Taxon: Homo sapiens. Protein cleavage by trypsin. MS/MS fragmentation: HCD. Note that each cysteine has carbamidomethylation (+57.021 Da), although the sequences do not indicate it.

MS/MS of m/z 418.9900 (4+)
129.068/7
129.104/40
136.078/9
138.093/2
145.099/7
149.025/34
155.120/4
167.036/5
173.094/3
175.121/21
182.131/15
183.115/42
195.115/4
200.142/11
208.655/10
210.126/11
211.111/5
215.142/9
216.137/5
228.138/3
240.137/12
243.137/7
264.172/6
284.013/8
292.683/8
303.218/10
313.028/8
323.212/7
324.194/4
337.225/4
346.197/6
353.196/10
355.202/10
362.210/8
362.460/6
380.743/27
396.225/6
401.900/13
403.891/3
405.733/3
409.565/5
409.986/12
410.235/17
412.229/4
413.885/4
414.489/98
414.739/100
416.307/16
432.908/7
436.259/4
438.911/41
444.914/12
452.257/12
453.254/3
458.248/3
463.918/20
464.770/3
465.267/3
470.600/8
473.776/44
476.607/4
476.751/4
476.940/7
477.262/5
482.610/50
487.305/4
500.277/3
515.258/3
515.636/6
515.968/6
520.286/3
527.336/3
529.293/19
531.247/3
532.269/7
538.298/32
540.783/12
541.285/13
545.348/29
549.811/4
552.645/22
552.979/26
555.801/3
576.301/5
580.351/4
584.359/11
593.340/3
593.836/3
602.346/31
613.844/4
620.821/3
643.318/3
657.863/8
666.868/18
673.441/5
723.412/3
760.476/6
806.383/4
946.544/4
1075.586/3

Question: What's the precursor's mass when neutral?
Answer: 1671.931 Da [(m/z − 1.00728) × 4].

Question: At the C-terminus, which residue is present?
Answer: The residue is arginine (R).

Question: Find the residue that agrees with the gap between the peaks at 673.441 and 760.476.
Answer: Measured gap 87.035 versus residue mass 87.032: a match to serine (S).

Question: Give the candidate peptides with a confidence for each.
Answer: QVLEKEGESKELKR
Certainty: 99%
Could also be: none found

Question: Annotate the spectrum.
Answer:
| m/z | ion |
|---|---|
| 175.12 | y1 |
| 200.14 | a2 |
| 208.66 | y3++ |
| 210.13 | b2-H2O |
| 211.11 | b2-NH3 |
| 215.14 | int(LE-CO) |
| 216.14 | int(SK) |
| 228.14 | b2 |
| 243.14 | int(LE) |
| 264.17 | y4-H2O++ |
| 303.22 | y2 |
| 323.21 | b3-H2O |
| 324.19 | b3-NH3 |
| 337.23 | y5++ |
| 355.20 | b6-H2O++ |
| 362.21 | y12++++ |
| 362.46 | y12++++ iso1 |
| 380.74 | y6++ |
| 401.90 | y10+++ |
| 414.49 | precursor-H2O++++ |
| 414.74 | precursor-NH3++++ |
| 416.31 | y3 |
| 436.26 | y7-H2O++ |
| 444.91 | y11+++ |
| 452.26 | b4-H2O |
| 464.77 | y8-H2O++ |
| 465.27 | y8-NH3++ |
| 473.78 | y8++ |
| 482.61 | y12+++ |
| 500.28 | b13+++ |
| 515.64 | y13+++ |
| 515.97 | y13+++ iso1 |
| 527.34 | y4-H2O |
| 529.29 | y9-H2O++ |
| 538.30 | y9++ |
| 545.35 | y4 |
| 555.80 | b10-H2O++ |
| 580.35 | b5-H2O |
| 593.34 | y10-H2O++ |
| 593.84 | y10-NH3++ |
| 602.35 | y10++ |
| 657.86 | y11-H2O++ |
| 666.87 | y11++ |
| 673.44 | y5 |
| 723.41 | y12++ |
| 760.48 | y6 |
| 946.54 | y8 |
| 1075.59 | y9 |